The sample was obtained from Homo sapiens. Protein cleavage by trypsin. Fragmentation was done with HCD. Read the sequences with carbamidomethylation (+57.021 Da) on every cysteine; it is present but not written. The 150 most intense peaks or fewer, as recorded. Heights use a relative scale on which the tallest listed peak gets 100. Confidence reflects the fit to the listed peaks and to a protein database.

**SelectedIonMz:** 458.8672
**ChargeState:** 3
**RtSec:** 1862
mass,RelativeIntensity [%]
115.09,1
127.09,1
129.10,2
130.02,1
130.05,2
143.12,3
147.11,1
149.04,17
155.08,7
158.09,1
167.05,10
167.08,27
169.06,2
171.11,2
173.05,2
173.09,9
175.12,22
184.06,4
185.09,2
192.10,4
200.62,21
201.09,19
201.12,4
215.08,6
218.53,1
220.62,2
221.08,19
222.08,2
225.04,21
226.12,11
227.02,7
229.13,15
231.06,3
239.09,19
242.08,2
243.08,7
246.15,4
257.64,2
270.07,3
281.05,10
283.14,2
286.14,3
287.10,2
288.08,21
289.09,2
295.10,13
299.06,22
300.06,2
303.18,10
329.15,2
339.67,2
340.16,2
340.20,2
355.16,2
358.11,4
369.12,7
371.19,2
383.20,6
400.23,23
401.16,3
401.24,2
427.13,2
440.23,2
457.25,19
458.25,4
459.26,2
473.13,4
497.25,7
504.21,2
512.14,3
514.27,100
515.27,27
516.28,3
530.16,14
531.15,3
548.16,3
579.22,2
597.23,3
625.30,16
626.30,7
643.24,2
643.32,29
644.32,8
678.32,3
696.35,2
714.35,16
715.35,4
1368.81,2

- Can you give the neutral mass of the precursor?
  Applying (m/z − 1.00728) × 3 yields 1373.580 Da.

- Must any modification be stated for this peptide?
  None.

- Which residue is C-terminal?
  Arginine (R)

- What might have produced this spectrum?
  EMDDGLAEGGPQR
ID confidence: 99%

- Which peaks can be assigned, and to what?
  175.12	y_1
303.18	y_2
400.23	y_3
200.62	y_3(2+)
457.25	y_4
229.13	y_4(2+)
514.27	y_5
257.64	y_5(2+)
643.32	y_6
714.35	y_7
548.16	b_5
158.09	y_1-NH3
383.20	y_3-NH3
192.10	y_3-NH3(2+)
440.23	y_4-NH3
220.62	y_4-NH3(2+)
497.25	y_5-NH3
625.30	y_6-H2O
696.35	y_7-H2O
243.08	b_2-H2O
358.11	b_3-H2O
473.13	b_4-H2O
530.16	b_5-H2O
643.24	b_6-H2O
127.09	int GP-CO
143.12	int GL-CO
155.08	int GP
171.11	int GL
173.05	int DG
173.09	int AE-CO
201.09	int AE
226.12	int PQ
231.06	int DD
283.14	int GPQ
288.08	int DDG
340.16	int GGPQ
371.19	int GLAE
401.16	int DDGL
201.12	y_3(2+) isotope
289.09	int DDG isotope
515.27	y_5 isotope
516.28	y_5 2nd isotope
626.30	y_6-H2O isotope
644.32	y_6 isotope
715.35	y_7 isotope

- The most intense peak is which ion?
  The m/z 514.27 peak is y_5, meaning the last 5 residues (GGPQR), charge 1+.

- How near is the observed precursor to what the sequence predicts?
  Using the theoretical m/z of 458.8700, one obtains an error of -6.1 ppm.

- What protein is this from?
  Protein lin-37 homolog (LIN37, Q96GY3), residues 79 to 91.

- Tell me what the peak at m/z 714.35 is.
  The m/z 714.35 peak is y_7, meaning the last 7 residues (AEGGPQR), charge 1+.